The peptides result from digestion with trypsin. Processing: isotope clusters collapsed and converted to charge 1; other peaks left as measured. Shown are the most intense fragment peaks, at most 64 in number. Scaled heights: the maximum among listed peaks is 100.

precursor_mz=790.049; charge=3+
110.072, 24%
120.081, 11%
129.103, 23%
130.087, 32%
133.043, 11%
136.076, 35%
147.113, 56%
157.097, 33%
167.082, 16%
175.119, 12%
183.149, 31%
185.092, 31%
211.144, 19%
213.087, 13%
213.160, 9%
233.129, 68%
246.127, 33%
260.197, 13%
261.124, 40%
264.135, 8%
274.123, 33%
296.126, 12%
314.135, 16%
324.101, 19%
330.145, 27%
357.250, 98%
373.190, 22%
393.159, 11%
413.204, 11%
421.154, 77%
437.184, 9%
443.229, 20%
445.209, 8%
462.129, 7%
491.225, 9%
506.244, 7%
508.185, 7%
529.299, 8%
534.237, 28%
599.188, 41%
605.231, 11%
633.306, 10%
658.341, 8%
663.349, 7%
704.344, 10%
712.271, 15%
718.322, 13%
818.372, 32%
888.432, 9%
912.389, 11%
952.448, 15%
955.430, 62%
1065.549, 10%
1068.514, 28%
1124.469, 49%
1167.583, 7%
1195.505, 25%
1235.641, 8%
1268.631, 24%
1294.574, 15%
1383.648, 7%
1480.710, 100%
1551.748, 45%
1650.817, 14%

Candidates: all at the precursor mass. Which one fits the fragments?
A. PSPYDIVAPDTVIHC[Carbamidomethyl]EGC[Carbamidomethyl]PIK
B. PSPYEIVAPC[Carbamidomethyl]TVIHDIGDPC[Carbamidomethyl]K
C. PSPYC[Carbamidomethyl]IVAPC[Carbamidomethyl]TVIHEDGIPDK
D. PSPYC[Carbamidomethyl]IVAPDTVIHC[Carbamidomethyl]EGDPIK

Option D.

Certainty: 99%
Peak identities:
- 147.113: y1+
- 260.197: y2+
- 357.250: y3+
- 529.299: y5+
- 658.341: y6+
- 818.372: y7+
- 955.430: y8+
- 1068.514: y9+
- 1167.583: y10+
- 1268.631: y11+
- 1383.648: y12+
- 1480.710: y13+
- 1551.748: y14+
- 1650.817: y15+
- 185.092: b2+
- 445.209: b4+
- 718.322: b6+
- 888.432: b8+
- 129.103: y1-H2O+
- 130.087: y1-NH3+
- 167.082: b2-H2O+
- 264.135: b3-H2O+
- 157.097: a2+
- 183.149: int. PI-CO
- 211.144: int. PI
- 213.087: int. PD
- 213.160: int. IV
- 233.129: int. PY-CO
- 246.127: int. C[Carbamidomethyl]I-CO
- 261.124: int. PY
- 274.123: int. C[Carbamidomethyl]I
- 296.126: int. PDT-H2O
- 314.135: int. PDT
- 324.101: int. YC[Carbamidomethyl]
- 373.190: int. C[Carbamidomethyl]IV
- 413.204: int. PDTV
- 421.154: int. PYC[Carbamidomethyl]
- 437.184: int. YC[Carbamidomethyl]I
- 462.129: int. C[Carbamidomethyl]EGD
- 508.185: int. SPYC[Carbamidomethyl]
- 534.237: int. PYC[Carbamidomethyl]I
- 633.306: int. PYC[Carbamidomethyl]IV
- 663.349: int. PDTVIH
- 704.344: int. PYC[Carbamidomethyl]IVA
- 110.072: H immonium
- 133.043: C(cam) immonium
- 136.076: Y immonium